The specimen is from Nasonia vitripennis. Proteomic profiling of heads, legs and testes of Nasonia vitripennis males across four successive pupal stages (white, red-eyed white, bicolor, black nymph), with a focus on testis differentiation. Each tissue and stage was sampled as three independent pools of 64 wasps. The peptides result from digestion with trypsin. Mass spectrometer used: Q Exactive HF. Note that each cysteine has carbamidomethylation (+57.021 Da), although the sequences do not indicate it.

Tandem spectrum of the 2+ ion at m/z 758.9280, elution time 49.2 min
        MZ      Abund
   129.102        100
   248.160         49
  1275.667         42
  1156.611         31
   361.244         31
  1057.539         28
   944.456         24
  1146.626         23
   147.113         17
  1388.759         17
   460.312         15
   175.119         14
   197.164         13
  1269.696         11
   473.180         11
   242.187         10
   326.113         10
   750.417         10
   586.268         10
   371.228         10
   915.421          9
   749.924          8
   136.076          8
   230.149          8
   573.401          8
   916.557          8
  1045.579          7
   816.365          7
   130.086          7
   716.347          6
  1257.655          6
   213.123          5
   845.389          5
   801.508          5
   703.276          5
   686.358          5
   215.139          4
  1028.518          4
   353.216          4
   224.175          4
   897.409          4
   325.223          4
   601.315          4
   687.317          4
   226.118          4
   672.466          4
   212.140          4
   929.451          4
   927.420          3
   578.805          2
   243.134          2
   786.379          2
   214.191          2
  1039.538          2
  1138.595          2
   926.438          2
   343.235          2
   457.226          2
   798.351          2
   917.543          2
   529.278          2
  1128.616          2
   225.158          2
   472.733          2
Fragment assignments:
mz,ion
129.102,y1-H2O
130.086,y1-NH3
147.113,y1
214.191,a2
215.139,int. IT
224.175,b2-H2O
225.158,b2-NH3
230.149,y2-H2O
242.187,b2
243.134,int. IE
248.160,y2
343.235,a3
353.216,b3-H2O
361.244,y3
371.228,b3
460.312,y4
472.733,b8++
529.278,b9++
573.401,y5
578.805,b10++
601.315,b5
672.466,y6
716.347,b6
749.924,parent-H2O++
750.417,parent-NH3++
801.508,y7
845.389,b7
944.456,b8
1039.538,b9-H2O
1045.579,y9
1057.539,b9
1128.616,y10-H2O
1138.595,b10-H2O
1146.626,y10
1156.611,b10
1257.655,y11-H2O
1269.696,b11
1275.667,y11
1388.759,y12
Candidate: KIETEDEVLVITK (very high, 99%)
Chemical formula: C67H117N15O24 | Explained intensity: 78% | Backbone bonds with an ion: 12 of 12 | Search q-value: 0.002 | Protein: Protein disulfide-isomerase (100121753, A0A7M7G6G1) | Organism: Nasonia vitripennis | Termini: one end was not made by the enzyme | Residues whose order the peaks leave open: none